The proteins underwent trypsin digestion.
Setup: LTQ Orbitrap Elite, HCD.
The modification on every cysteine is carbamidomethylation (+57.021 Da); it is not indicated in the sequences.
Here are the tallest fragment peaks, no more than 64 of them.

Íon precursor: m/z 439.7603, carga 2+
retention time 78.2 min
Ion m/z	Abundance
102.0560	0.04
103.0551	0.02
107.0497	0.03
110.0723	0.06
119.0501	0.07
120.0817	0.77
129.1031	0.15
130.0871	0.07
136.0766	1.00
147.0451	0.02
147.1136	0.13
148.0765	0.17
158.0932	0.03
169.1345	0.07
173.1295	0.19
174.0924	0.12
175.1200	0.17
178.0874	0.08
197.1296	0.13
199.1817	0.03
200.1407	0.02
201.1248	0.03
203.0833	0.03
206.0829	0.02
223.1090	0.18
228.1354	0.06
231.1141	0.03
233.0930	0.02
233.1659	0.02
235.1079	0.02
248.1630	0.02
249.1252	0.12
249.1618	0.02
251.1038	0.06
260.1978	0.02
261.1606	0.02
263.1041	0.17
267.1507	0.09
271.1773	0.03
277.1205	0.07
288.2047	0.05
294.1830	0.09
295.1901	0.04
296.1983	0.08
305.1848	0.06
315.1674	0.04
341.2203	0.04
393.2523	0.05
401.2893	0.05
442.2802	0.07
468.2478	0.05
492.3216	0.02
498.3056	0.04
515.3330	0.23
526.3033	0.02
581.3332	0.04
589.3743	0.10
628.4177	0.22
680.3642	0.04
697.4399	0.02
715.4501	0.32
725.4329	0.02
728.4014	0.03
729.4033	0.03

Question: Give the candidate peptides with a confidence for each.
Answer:
1) YSINLLR	99%

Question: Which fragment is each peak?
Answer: Imm-Y at 136.0766; y1-17 at 158.0932; y1 at 175.1200; a2 at 223.1090; b2-18 at 233.0930; b2 at 251.1038; y2-17 at 271.1773; y2 at 288.2047; SIN internal at 315.1674; INL internal at 341.2203; y3 at 401.2893; y4-17 at 498.3056; y4 at 515.3330; y5 at 628.4177; y6-18 at 697.4399; y6 at 715.4501
Probably co-isolated: FFLYGTK [z=2] - y1 at 147.1136; y2 at 248.1630; y3 at 305.1848; y4 at 468.2478; y5 at 581.3332; y6 at 728.4014